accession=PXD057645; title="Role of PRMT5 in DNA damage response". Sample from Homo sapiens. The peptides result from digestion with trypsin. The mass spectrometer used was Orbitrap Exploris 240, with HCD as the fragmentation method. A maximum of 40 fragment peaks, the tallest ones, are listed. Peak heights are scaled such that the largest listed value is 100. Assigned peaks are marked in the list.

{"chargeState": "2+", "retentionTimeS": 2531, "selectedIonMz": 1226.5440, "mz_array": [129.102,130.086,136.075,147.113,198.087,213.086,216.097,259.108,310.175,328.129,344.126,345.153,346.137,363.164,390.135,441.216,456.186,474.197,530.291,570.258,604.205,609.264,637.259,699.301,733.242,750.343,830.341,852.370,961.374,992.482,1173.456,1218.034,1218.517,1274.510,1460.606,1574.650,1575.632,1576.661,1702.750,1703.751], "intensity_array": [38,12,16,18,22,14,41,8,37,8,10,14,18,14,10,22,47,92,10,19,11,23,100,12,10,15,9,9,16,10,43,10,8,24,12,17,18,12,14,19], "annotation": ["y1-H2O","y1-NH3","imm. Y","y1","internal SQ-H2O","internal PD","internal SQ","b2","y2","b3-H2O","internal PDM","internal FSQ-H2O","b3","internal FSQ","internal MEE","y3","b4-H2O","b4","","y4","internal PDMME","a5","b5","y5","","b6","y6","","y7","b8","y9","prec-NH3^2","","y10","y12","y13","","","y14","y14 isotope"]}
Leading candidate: (-17.03)-QFSQYIKNSVTPDMMEEMYK
Estimated probability: 0.99
Not ruled out: none found
PTMs: cyclisation to pyroglutamate on the N-terminus
Calculated monoisotopic mass: 2451.0797 Da
Matched intensity: 92%
Backbone bonds with an ion: 16 of 19
From protein: Large ribosomal subunit protein uL18 (RPL5, P46777)
Organism: Homo sapiens